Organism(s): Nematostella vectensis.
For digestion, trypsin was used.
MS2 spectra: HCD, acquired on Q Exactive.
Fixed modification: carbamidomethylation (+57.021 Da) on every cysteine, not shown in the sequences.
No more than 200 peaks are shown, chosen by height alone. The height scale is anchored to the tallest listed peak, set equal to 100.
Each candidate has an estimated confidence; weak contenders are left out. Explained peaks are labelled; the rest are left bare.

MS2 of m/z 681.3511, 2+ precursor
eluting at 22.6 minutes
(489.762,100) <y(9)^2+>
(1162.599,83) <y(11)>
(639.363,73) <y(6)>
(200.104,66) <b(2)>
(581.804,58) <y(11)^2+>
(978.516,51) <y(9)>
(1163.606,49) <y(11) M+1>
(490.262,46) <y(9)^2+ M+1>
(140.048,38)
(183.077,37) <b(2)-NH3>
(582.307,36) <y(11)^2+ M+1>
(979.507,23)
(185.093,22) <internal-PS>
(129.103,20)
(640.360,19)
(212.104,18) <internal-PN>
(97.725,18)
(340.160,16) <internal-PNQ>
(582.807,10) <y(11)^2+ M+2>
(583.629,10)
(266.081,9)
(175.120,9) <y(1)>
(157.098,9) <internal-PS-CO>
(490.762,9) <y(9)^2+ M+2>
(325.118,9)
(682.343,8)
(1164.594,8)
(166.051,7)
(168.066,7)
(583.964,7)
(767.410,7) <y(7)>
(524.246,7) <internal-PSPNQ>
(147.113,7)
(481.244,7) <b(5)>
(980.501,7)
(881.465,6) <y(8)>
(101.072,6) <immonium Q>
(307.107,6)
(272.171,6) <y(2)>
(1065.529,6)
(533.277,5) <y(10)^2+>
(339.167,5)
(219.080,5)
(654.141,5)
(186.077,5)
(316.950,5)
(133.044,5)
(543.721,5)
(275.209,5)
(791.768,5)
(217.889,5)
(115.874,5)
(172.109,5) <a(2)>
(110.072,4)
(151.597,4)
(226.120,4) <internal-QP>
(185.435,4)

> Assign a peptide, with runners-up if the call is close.
1. AQPSPNQPAQAPR | 90%

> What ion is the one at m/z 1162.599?
The identity of the m/z 1162.599 peak is y(11): the last 11 residues (PSPNQPAQAPR), charge 1+.